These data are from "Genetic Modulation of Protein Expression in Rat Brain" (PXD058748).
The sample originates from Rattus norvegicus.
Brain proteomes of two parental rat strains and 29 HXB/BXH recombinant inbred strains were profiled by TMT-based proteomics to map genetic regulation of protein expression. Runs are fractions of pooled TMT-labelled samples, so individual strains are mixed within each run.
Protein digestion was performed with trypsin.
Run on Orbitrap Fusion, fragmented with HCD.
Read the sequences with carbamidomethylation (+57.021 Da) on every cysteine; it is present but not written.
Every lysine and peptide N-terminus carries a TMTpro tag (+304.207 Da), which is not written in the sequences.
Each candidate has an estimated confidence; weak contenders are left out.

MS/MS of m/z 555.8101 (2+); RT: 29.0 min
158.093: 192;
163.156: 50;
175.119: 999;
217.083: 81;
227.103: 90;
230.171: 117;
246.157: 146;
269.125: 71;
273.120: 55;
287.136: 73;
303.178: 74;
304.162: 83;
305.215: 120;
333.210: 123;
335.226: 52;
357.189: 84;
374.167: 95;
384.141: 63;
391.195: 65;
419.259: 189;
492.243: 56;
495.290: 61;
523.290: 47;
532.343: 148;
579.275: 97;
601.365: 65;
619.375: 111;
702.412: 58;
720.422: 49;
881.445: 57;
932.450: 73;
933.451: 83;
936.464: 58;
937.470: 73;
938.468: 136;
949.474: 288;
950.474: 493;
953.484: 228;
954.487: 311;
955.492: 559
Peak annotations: y1+ +R at 175.119 | y2+ +E at 304.162 | y3+ +S at 391.195 | y4+ +T at 492.243 | y5+ +S at 579.275 | b1+ +N at 419.259 | b2+ +L at 532.343 | b3+ +S at 619.375 | b4+ +T at 720.422 | y1-NH3+ at 158.093 | y2-NH3+ at 287.136 | y3-NH3+ at 374.167 | b3-H2O+ at 601.365 | b4-H2O+ at 702.412 | whole tag at 305.215
ID: NLSTSER (prob. 0.99)
Calculated mass: 1109.6001 Da
Precursor error: +5.0 ppm
Intensity explained: 41%
Cleavages seen: 6 of 6
Measured neutral mass: 1109.606 Da
Residues whose order the peaks leave open: none